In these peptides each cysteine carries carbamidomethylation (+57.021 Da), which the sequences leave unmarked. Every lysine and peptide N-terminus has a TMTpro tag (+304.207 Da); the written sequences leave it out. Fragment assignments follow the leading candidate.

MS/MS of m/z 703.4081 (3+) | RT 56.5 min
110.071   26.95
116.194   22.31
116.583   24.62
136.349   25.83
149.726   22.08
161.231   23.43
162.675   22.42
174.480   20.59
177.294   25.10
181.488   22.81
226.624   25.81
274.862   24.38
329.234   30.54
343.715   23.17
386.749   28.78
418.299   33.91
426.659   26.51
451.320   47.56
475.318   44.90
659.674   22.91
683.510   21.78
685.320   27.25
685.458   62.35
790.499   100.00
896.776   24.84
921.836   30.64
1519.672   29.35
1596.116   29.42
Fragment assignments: y4-18(2+) at 386.75, b1 at 418.30, y1 at 451.32, b2 at 475.32, b4 at 685.46, y4 at 790.50
Interpretation: LGPISADSTTAPLEK (strong, 90%)
Chemical formula: C81[13C]14H160N18[15N]4O30 | Bonds covered: 5 of 14 | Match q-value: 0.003 | Taxon: Homo sapiens | Precursor neutral mass: 2107.202 Da | Residues the ladder does not order: P3-I4, S5-A11, P12-E14

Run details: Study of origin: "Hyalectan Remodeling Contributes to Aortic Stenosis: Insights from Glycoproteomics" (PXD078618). The sample derives from Homo sapiens. The sample: material: aortic valve leaflet; extract: guanidine HCl extract, glycopeptide enriched (HILIC-Z); multiplexed groups: control valve, noncalcified and calcified regions of diseased valve, pooled reference. Digest: trypsin. The peptide ions were fragmented by HCD; the mass spectrometer was Orbitrap Ascend.